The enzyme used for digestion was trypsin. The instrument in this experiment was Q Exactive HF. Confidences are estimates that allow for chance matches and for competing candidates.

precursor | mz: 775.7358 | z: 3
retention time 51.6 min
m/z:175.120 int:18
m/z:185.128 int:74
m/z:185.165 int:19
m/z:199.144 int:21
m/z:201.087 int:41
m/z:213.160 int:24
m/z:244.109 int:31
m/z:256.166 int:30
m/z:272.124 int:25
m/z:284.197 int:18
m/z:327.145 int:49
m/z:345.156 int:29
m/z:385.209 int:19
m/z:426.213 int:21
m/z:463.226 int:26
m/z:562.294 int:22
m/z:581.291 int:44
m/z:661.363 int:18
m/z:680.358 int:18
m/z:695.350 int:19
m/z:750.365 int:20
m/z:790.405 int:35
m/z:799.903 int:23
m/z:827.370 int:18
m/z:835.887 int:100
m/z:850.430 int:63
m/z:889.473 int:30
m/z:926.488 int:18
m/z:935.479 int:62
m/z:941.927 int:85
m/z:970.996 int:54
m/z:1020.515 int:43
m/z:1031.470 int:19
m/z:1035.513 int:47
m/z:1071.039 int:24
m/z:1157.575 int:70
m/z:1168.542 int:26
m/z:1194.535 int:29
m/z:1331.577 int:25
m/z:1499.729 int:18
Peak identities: 185.128: b2, 1157.575: y11, 850.430: y16(2+), 935.479: y18(2+), 970.996: y19(2+), 1035.513: y20(2+), 1020.515: y10, 201.087: int. AE, 790.405: y8, 256.166: b3, 889.473: y9, 463.226: y5, 272.124: int. AEA, 1071.039: y21(2+), 799.903: y15(2+), 562.294: y6, 199.144: int. VV, 750.365: y14(2+), 385.209: b4, 175.120: y1, 1499.729: y14, 661.363: y7
Sequence: ALAEAGLTVENVHMVEVVGSGSR, probability 99%
Modifications: none
Elemental formula: C98H165N29O34S
Calculated mass: 2324.1794 Da
Precursor mass error: +2.6 ppm
Cleavages seen: 15 of 22
Neutral mass: 2324.186 Da
Residues the ladder does not order: A1-L2, G6-L7, E10-V12, G19-S22